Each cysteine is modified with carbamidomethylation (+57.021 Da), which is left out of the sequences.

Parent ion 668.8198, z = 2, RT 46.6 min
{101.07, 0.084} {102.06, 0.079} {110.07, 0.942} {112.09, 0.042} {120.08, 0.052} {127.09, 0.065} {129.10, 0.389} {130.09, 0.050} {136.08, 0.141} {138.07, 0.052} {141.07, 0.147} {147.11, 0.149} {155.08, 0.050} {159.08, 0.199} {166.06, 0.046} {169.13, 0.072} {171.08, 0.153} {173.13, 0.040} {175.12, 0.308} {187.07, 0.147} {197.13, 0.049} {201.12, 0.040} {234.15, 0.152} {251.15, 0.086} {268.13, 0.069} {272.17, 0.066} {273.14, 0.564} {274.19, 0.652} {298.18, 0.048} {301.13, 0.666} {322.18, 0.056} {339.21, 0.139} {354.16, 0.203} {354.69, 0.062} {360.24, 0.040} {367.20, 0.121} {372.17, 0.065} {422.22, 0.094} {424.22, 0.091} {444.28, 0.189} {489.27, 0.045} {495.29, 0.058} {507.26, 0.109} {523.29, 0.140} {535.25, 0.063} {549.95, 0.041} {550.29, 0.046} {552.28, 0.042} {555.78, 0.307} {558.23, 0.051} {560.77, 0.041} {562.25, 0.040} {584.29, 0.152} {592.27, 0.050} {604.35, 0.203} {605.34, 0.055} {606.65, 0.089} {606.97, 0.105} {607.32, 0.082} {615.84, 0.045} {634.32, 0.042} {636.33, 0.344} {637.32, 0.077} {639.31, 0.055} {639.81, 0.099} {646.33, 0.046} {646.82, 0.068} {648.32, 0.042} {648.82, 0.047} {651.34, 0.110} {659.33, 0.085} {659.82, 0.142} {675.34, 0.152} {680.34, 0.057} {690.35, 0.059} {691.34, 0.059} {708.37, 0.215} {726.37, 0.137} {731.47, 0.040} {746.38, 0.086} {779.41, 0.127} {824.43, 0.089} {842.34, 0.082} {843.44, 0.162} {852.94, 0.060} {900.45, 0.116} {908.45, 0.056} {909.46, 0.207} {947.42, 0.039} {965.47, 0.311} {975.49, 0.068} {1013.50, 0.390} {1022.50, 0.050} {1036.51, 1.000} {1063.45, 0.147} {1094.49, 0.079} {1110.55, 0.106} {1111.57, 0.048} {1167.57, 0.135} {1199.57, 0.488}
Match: HYAGEVQYDVR (prob. 0.99)
Modifications: none; Molecular formula: C59H85N17O19; Monoisotopic mass: 1335.6208 Da; Precursor error: +3.2 ppm; Matched intensity: 45%; Backbone bonds with an ion: 9 of 10; Precursor neutral mass: 1335.625 Da
Explained peaks:
1036.51 → y9
110.07 → Imm-H
301.13 → b2
274.19 → y2
273.14 → a2
1199.57 → y10
965.47 → y8
175.12 → y1
354.16 → b3-18
159.08 → internal-GE-28
1063.45 → b9
187.07 → internal-GE
136.08 → Imm-Y
779.41 → y6
101.07 → Imm-Q
102.06 → Imm-E
372.17 → b3
535.25 → y4-17
680.34 → y5
908.45 → y7
558.23 → b5
112.09 → Imm-R-17
552.28 → y4

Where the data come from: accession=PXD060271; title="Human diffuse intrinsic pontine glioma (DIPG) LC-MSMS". Taxonomy: Homo sapiens. The proteins were cleaved with trypsin. Spectra were acquired by HCD fragmentation; the instrument was Q Exactive HF.